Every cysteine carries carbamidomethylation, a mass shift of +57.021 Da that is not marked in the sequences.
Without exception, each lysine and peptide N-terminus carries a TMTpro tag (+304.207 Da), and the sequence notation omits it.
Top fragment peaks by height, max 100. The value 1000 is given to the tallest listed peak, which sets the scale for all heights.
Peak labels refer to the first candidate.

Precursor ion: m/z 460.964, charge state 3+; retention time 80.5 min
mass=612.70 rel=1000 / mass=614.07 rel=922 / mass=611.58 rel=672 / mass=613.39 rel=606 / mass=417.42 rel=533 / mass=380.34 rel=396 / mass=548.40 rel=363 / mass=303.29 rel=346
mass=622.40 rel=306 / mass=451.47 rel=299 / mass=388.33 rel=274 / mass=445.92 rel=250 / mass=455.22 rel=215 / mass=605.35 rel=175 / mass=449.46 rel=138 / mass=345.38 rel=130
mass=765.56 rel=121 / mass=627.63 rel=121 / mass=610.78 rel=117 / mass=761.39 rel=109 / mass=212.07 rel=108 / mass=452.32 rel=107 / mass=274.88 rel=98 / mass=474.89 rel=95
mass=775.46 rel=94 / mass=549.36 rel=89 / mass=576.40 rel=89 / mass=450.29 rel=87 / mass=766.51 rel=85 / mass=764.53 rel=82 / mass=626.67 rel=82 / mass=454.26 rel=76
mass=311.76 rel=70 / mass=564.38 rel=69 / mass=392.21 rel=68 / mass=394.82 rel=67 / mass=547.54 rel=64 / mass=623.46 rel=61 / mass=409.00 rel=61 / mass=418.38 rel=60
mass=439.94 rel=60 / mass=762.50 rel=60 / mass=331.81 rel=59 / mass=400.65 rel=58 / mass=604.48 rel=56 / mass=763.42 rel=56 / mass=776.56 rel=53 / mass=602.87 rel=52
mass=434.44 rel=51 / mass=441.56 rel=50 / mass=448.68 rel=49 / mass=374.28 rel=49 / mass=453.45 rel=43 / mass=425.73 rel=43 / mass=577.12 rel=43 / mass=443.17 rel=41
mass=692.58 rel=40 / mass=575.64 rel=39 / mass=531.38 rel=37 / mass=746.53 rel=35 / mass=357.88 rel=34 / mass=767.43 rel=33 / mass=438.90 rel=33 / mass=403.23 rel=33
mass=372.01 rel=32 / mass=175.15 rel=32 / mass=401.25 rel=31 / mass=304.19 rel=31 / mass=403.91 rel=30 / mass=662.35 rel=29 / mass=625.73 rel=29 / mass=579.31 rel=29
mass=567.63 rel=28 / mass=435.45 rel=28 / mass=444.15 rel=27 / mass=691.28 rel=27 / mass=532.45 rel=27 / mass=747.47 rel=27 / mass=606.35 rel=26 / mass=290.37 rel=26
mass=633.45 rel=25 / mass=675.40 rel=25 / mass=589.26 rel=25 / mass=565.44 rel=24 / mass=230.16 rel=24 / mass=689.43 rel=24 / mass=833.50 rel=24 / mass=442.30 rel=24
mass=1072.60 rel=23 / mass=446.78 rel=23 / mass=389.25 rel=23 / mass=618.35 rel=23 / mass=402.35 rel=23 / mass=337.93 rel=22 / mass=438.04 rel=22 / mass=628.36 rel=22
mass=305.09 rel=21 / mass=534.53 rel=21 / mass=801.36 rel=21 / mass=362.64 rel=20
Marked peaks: 451.47 [y1] | 564.38 [y2] | 417.42 [y5++] | 548.40 [b2] | 274.88 [b2++] | 605.35 [b3] | 303.29 [b3++] | 455.22 [p-H2O+++] | 452.32 [y1 13C] | 549.36 [b2 13C] | 565.44 [y2 13C] | 606.35 [b3 13C]
What it could be:
- NEGLVIK, 0.55
- LEGIVNK, 0.10
- something else, 0.35
More than one sequence is compatible with the scan.

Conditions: Organism(s): Homo sapiens. Sample details: strain: HEK293A; material: cells; extract: streptavidin pulldown of biotinylated proteins; multiplexed conditions: Galphaq(Q209L)-TurboID, Galphaq(wild type)-TurboID, TurboID-CaaX control. The peptides come from proteins digested with trypsin. The measurements used Orbitrap Fusion as the mass spectrometer and CID for fragmentation. Fragment tolerance: 0.5 m/z.